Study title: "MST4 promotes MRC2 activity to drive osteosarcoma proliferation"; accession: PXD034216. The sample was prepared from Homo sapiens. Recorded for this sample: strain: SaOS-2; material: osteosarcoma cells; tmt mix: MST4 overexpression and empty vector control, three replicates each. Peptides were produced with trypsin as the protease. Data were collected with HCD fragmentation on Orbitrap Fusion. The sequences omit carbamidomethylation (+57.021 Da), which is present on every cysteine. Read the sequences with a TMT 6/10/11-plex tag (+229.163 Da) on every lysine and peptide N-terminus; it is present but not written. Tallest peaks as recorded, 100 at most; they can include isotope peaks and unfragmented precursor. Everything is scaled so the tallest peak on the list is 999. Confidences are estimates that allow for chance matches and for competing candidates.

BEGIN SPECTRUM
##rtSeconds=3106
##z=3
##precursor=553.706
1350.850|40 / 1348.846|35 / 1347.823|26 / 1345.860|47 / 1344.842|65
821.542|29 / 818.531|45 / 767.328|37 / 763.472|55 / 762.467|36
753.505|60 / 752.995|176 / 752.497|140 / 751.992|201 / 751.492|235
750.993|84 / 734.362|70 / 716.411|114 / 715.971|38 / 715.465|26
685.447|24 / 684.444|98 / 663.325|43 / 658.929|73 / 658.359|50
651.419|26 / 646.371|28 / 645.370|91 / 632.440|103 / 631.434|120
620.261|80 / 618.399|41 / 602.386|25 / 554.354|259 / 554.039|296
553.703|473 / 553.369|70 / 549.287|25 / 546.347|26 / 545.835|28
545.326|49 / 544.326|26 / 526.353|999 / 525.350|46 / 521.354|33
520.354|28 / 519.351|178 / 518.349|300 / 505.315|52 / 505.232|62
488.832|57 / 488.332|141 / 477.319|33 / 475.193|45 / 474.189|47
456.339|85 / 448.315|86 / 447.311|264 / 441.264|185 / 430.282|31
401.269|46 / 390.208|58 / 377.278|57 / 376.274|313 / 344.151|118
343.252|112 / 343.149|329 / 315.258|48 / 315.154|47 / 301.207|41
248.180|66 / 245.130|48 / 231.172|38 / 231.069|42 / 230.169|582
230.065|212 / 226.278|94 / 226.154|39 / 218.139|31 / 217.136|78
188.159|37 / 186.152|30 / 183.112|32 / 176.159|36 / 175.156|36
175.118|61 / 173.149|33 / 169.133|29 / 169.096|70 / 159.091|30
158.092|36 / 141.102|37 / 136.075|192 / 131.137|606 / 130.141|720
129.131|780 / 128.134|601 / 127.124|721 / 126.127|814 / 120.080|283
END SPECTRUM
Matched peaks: {"376.274": "y1", "505.315": "y2", "618.399": "y3", "488.332": "y4++", "602.386": "y6++", "658.929": "y7++", "343.252": "b1", "456.339": "b2", "684.444": "b4", "521.354": "b5++", "315.258": "a1", "553.703": "precursor+++", "230.169": "cleaved tag", "126.127": "reporter", "127.124": "reporter", "128.134": "reporter", "129.131": "reporter", "130.141": "reporter", "131.137": "reporter", "231.172": "cleaved tag 13C", "377.278": "y1 13C", "488.832": "y4++ 13C", "554.039": "precursor+++ 13C", "685.447": "b4 13C"}
Match: LLLDKIEK
Reliability: 85%
Runners-up: IILDKLEK (5%)
These differ only by I and L, which have the same mass.
Formula: C69[13C]12H142N13[15N]3O19; Monoisotopic mass: 1658.0951 Da; Intensity explained: 49%; Bond coverage: 6 of 7; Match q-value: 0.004; Observed mass: 1658.096 Da; Order not fixed by the main ion series: L3-D4